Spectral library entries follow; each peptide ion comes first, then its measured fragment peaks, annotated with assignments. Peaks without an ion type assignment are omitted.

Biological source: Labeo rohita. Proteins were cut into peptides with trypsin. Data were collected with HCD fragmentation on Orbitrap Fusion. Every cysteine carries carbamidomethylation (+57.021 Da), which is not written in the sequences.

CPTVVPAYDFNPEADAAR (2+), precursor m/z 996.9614
102.054 4 imm E
120.080 5 imm F
136.074 14 imm Y
175.117 7 y(1)
201.122 4 int. TV
258.087 6 b(2)
280.162 7 int. PTV-H2O
298.175 5 int. PTV
317.190 10 y(3)
341.126 17 b(3)-H2O
359.136 23 b(3)
397.241 5 int. PTVV
430.210 9 a(4)
440.193 33 b(4)-H2O
458.203 32 b(4)
503.248 5 y(5)
529.276 11 a(5)
539.260 8 b(5)-H2O
557.271 26 b(5)
718.818 5 y(13)++
729.351 8 y(7)
987.957 9 p-H2O++
988.460 13 p-H2O++ isotope
990.462 12 y(9)
1105.484 6 y(10)
1268.552 5 y(11)
1269.562 6 y(11) isotope
1339.579 4 y(12)
1436.630 92 y(13)
1437.635 100 y(13) isotope
1535.712 8 y(14)
Match confidence: 99%

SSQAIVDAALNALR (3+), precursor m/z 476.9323
175.117 30 y(1)
359.238 25 y(3)
374.165 45 b(4)
422.239 21 y(8)++
473.279 100 y(4)
586.361 75 y(5)
657.398 35 y(6)
728.432 32 y(7)
843.457 19 y(8)
Match confidence: 99%

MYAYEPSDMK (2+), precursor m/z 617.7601
104.052 14 imm M
129.101 14 y(1)-H2O
130.085 5 y(1)-NH3
136.075 27 imm Y
147.112 11 y(1)
207.111 11 int. YA-CO
235.107 8 int. YA
267.114 100 a(2)
278.151 10 y(2)
295.109 32 b(2)
300.117 11 int. PSD
366.145 18 b(3)
431.156 5 int. PSDM
559.252 4 y(5)-H2O
577.260 63 y(5)
688.292 9 y(6)-H2O
706.302 13 y(6)
869.362 27 y(7)
940.397 52 y(8)
1103.456 15 y(9)
Match confidence: 99%

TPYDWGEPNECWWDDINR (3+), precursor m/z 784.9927
102.054 8 imm E
133.042 21 imm C(cam)
136.075 14 imm Y
159.076 6 int. GE-CO
159.090 96 imm W
171.112 6 a(2)
175.118 15 y(1)
187.070 5 int. GE
199.105 9 b(2)
212.101 21 int. PN
216.096 7 int. NE-CO
244.091 8 int. NE
289.160 17 y(2)
341.144 29 int. EPN
344.143 11 int. DDI
376.148 12 int. PYD
402.242 24 y(3)
477.193 15 b(4)
517.270 35 y(4)
632.294 65 y(5)
663.274 11 b(5)
720.299 10 b(6)
752.812 14 y(11)++
818.373 100 y(6)
831.327 9 b(7)-H2O
849.335 43 b(7)
1004.445 49 y(7)
1164.480 17 y(8)
1189.471 9 b(10)
Match confidence: 99%